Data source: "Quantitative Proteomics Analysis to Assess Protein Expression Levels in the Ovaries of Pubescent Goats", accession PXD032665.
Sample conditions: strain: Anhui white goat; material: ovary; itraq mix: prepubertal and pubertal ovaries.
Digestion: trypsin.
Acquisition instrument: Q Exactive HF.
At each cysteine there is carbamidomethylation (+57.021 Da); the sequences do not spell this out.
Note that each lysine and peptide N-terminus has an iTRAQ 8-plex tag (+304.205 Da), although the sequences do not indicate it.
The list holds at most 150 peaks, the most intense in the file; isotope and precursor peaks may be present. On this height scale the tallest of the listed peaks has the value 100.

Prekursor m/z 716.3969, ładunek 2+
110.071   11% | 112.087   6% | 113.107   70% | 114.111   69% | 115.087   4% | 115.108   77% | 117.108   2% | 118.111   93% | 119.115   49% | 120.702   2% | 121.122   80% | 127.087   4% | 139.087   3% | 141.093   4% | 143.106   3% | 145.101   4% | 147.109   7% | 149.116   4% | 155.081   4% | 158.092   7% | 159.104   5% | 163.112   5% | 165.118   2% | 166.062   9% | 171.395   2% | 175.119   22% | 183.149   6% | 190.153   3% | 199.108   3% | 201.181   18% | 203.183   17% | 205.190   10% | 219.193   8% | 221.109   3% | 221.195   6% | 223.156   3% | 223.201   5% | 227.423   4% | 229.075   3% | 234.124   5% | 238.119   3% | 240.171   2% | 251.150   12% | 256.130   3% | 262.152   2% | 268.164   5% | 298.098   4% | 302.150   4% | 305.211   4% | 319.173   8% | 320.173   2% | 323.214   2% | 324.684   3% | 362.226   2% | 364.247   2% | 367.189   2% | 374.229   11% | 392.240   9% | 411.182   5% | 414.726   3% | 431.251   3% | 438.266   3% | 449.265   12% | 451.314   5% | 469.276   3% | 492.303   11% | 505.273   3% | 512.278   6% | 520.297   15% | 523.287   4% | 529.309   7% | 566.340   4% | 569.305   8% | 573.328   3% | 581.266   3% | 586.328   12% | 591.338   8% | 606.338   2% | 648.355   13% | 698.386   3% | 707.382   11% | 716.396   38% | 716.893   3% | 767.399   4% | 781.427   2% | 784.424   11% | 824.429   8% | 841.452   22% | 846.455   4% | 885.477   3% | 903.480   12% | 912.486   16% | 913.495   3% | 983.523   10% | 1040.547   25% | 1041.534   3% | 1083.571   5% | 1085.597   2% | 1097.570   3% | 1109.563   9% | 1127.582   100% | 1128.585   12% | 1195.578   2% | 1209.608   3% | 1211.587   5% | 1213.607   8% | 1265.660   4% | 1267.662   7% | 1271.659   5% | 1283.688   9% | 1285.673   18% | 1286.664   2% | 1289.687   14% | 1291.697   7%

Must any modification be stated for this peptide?
Nope.

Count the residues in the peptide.
13 residues in total.

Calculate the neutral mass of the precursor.
The expression (m/z − 1.00728) × 2 evaluates to 1430.779 Da.

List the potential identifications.
SGAAGPTGPIGSR, confident, 99%

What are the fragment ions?
118.111 (reporter ion), 121.122 (reporter ion), 115.108 (reporter ion), 113.107 (reporter ion), 114.111 (reporter ion), 119.115 (reporter ion), 716.396 (precursor++), 1040.547 (y12), 841.452 (y9), 175.119 (y1), 912.486 (y10), 520.297 (b3), 648.355 (b5), 449.265 (b2), 586.328 (y6), 903.480 (b8), 707.382 (precursor-H2O++), 492.303 (a3), 784.424 (y8), 983.523 (y11), 392.240 (b1), 569.305 (y6-NH3), 824.429 (y9-NH3), 319.173 (y3), 591.338 (b4), 529.309 (y5), 158.092 (y1-NH3), 112.087 (immonium R-NH3), 512.278 (y5-NH3), 268.164 (internal GPI), 305.211 (cleaved tag), 523.287 (internal PTGPIG), 302.150 (y3-NH3), 767.399 (y8-NH3), 846.455 (b7), 716.893 (precursor++ iso1), 913.495 (y10 iso1), 256.130 (internal GPT), 573.328 (b4-H2O), 238.119 (internal GPT-H2O), 431.251 (b2-H2O), 885.477 (b8-H2O), 262.152 (y2), 364.247 (a1), 117.108 (reporter ion)